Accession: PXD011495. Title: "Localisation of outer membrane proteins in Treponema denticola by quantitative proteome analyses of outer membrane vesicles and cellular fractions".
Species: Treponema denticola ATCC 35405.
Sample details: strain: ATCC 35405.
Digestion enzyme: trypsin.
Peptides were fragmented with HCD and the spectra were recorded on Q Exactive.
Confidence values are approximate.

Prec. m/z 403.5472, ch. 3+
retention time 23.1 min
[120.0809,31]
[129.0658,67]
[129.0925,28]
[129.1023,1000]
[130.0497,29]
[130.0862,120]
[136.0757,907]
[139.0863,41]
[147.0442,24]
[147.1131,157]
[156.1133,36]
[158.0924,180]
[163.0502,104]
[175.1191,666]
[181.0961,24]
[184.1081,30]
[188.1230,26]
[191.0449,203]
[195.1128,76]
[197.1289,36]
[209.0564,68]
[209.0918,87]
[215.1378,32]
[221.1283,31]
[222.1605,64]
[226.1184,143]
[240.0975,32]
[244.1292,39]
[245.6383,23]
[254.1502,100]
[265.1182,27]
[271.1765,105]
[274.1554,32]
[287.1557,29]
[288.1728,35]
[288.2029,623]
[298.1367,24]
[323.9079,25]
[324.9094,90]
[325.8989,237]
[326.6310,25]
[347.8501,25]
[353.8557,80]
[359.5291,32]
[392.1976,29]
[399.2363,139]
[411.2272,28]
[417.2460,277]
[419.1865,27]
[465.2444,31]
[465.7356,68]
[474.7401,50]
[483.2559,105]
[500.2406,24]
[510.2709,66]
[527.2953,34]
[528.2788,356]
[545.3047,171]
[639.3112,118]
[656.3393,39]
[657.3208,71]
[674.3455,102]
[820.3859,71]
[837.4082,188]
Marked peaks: 136.0757 Imm-Y | 175.1191 y1 | 288.2029 y2 | 528.2788 y4-NH3 | 417.2460 y3 | 837.4082 y6 | 158.0924 y1-NH3 | 545.3047 y4 | 226.1184 b2-H2O | 399.2363 y3-H2O | 483.2559 y7++ | 271.1765 y2-NH3 | 674.3455 y5 | 820.3859 y6-NH3 | 657.3208 y5-NH3 | 474.7401 y7-NH3++ | 656.3393 y5-H2O | 244.1292 b2 | 527.2953 y4-H2O
ID: DKKYEQEIR
ID confidence: 98%
Chemical formula: C52H85N15O18; Calculated mass: 1207.6197 Da; Matched intensity: 55%; Bonds covered: 7 of 8; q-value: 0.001; Protein: Uncharacterized protein (TDE_2288, Q73KD0); Protein positions: 70-78; Species: Treponema denticola; Observed mass: 1207.620 Da